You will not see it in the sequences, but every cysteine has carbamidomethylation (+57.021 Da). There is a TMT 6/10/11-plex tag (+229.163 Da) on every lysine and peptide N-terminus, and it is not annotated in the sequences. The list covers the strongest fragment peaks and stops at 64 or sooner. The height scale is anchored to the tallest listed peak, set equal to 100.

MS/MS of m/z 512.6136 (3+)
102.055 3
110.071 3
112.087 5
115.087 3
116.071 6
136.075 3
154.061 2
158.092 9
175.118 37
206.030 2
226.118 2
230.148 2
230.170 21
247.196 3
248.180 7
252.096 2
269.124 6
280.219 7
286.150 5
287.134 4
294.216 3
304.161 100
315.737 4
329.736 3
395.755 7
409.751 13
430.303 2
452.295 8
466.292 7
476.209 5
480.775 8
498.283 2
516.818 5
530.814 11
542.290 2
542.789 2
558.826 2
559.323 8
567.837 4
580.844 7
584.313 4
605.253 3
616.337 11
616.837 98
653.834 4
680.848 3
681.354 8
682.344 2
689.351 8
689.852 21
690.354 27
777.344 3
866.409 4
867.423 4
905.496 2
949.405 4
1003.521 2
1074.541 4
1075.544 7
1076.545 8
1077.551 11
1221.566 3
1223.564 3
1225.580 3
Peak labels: imm E 102.055 | imm R-NH3 112.087 | y1-NH3 158.092 | y1 175.118 | intact tag 230.170 | y2-H2O 286.150 | y2-NH3 287.134 | b1++ 294.216 | y2 304.161 | b2++ 329.736 | b3++ 409.751 | b4++ 466.292 | y4 476.209 | b5++ 530.814 | b6++ 559.323 | y5 605.253 | b7++ 616.837 | b8++ 681.354 | y8 949.405
Candidate: KACLEGDER (confident)
Modified residues: only the fixed ones; Elemental formula: C58[13C]8H112N16[15N]2O21S; Error: +0.7 ppm; Share of listed intensity explained: 60%; Bonds covered: 8 of 8; Order not fixed by the main ion series: none

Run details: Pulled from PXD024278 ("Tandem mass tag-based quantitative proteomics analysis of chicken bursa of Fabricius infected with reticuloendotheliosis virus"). This one is from Gallus gallus. Conditions of this sample: strain: specific-pathogen-free chicken; material: bursa of Fabricius; fraction: 5. The protease used was trypsin. MS/MS on Q Exactive Plus, fragmentation by HCD.